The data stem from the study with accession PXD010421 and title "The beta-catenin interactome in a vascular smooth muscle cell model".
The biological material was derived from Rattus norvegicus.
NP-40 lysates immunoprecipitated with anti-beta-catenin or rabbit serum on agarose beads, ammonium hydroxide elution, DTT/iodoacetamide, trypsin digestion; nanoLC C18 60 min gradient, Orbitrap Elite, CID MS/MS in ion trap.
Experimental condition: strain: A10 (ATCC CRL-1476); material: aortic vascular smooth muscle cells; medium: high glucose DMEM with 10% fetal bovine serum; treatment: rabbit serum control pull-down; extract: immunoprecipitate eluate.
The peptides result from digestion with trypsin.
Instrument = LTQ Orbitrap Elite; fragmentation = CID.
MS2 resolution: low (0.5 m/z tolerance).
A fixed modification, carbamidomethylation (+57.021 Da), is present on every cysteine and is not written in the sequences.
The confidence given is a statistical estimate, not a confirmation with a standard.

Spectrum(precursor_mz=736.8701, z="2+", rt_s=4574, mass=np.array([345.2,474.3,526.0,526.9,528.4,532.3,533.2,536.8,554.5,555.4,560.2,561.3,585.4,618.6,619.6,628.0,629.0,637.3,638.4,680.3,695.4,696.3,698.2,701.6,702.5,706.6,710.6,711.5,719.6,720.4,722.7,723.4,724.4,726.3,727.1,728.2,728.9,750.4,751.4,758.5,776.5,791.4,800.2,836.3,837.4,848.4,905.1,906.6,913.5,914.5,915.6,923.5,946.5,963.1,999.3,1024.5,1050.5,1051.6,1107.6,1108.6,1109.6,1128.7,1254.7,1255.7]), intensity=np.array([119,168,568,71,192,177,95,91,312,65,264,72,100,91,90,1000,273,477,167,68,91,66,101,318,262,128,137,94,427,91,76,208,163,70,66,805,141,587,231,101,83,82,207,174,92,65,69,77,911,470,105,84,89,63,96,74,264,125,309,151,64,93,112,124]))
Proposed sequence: no reliable match